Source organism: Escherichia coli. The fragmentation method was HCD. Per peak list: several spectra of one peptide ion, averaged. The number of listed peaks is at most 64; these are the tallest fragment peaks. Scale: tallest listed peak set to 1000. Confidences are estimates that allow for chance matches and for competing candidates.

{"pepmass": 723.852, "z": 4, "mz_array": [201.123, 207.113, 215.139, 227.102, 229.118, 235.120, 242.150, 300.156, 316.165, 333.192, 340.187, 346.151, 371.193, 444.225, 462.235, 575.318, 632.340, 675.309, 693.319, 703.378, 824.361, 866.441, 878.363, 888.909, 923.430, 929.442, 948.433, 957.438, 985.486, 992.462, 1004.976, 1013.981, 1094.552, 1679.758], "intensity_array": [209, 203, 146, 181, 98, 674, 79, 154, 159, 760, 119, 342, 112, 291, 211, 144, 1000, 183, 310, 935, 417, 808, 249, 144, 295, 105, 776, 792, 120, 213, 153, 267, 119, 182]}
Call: HPELTDMVIFRENSEDIYAGIEWK
Est. probability: 99%
Mods: none
Chemical formula: C130H194N32O41S
Theoretical neutral mass: 2891.3800 Da
Share of listed intensity explained: 90%
Cleavages seen: 12 of 23
Protein match: Isocitrate dehydrogenase [NADP] (icd, P08200)
Fragment matches: 333.192 is y2, 462.235 is y3, 575.318 is y4, 632.340 is y5, 703.378 is y6, 866.441 is y7, 1094.552 is y9, 985.486 is y16(2+), 235.120 is b2, 693.319 is b6, 824.361 is b7, 923.430 is b8, 957.438 is b16(2+), 1013.981 is b17(2+), 316.165 is y2-17, 444.225 is y3-18, 346.151 is b3-18, 675.309 is b6-18, 948.433 is b16-18(2+), 1004.976 is b17-18(2+), 201.123 is int. DI-28, 215.139 is int. LT, 227.102 is int. PE, 229.118 is int. DI, 242.150 is int. AGI, 300.156 is int. GIE, 340.187 is int. PEL, 371.193 is int. AGIE